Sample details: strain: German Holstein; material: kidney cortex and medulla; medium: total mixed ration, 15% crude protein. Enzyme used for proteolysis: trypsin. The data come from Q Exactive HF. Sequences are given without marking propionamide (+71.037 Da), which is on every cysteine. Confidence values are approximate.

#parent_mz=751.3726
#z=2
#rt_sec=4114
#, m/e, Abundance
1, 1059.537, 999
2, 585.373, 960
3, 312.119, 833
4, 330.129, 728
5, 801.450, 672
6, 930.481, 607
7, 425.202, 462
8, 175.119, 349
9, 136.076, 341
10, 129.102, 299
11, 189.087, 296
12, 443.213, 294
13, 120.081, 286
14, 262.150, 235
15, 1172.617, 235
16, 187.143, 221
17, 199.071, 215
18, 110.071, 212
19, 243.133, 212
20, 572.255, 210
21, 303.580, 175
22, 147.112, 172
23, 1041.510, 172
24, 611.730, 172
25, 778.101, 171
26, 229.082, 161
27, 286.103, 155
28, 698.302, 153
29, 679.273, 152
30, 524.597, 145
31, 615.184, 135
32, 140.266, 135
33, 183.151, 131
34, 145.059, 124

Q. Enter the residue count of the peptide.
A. The peptide is 13 residues long.

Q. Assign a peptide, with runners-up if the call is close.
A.
1) [+42.0106]-ADTLEESEPLLSR, probability 0.99

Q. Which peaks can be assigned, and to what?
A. 175.119 -> y1, 229.082 -> b2, 243.133 -> internal LE, 262.150 -> y2, 312.119 -> b3-H2O, 330.129 -> b3, 425.202 -> b4-H2O, 443.213 -> b4, 572.255 -> b5, 585.373 -> y5, 801.450 -> y7, 930.481 -> y8, 1041.510 -> y9-H2O, 1059.537 -> y9, 1172.617 -> y10

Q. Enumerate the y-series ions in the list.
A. y1, y2, y5, y7, y8, y9 and y10.

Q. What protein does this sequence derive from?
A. Two pore channel protein 2 (TPCN2, A0AAA9RWF0), residues 2 to 14.

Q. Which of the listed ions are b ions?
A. b2, b3, b4 and b5.